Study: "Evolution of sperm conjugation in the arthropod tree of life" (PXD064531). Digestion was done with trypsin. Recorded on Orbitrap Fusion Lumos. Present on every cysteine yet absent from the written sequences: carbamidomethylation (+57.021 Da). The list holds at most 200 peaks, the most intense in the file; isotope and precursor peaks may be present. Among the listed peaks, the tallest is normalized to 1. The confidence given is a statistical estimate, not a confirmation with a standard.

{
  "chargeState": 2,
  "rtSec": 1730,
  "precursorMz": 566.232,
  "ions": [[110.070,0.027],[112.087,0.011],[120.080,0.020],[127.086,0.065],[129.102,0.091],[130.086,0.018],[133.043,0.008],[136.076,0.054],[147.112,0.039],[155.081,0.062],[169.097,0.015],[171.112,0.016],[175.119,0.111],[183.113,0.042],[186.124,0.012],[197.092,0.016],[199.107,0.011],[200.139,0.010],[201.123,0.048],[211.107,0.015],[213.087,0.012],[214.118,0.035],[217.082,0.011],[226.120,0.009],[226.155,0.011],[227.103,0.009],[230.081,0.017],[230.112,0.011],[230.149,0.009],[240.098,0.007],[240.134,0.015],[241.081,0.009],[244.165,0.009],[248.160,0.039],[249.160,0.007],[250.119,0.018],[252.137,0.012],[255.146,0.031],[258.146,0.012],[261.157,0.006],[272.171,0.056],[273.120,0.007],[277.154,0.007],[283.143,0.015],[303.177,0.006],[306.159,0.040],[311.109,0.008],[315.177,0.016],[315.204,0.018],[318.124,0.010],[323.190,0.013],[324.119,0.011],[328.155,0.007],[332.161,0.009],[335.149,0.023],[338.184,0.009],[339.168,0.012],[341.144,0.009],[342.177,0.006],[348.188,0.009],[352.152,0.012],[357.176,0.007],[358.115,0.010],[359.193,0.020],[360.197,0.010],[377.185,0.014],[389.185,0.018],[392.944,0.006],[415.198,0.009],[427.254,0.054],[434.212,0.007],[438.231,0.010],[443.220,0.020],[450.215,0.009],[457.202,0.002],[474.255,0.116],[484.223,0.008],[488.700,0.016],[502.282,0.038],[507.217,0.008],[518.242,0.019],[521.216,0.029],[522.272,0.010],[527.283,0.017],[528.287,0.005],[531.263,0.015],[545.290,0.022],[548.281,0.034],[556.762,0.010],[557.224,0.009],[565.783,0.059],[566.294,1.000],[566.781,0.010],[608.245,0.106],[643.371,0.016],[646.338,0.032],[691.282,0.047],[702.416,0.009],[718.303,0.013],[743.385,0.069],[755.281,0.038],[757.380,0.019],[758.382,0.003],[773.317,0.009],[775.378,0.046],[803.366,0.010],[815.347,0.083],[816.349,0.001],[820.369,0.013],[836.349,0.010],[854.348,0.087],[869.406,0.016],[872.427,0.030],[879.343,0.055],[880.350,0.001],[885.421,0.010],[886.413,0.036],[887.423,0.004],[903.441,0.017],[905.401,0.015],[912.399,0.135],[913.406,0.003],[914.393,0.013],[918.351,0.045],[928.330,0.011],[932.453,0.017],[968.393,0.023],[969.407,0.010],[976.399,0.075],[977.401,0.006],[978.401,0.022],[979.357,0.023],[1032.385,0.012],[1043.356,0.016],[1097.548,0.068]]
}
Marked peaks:
- imm(R-NH3), 112.087
- imm(C(cam)), 133.043
- imm(Y), 136.076
- y1, 175.119
- a2, 186.124
- b2-NH3, 197.092
- b2, 214.118
- y2-NH3, 318.124
- y2, 335.149
- b3, 377.185
- y4, 521.216
- p-H2O²⁺, 557.224
- y5, 608.245
- y6-CH4SO, 691.282
- y6, 755.281
- y7-CH4SO, 854.348
- y7, 918.351
- y8-CH4SO, 968.393
- y8, 1032.385
Top hit: VNYM(ox)SGECR (0.99)
Modifications: oxidation on M4 | Share of listed intensity explained: 16% | Cleavages seen: 7 of 8 | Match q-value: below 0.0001 | Protein: VWFA domain-containing protein (g.33904, A0A1B6GTQ8)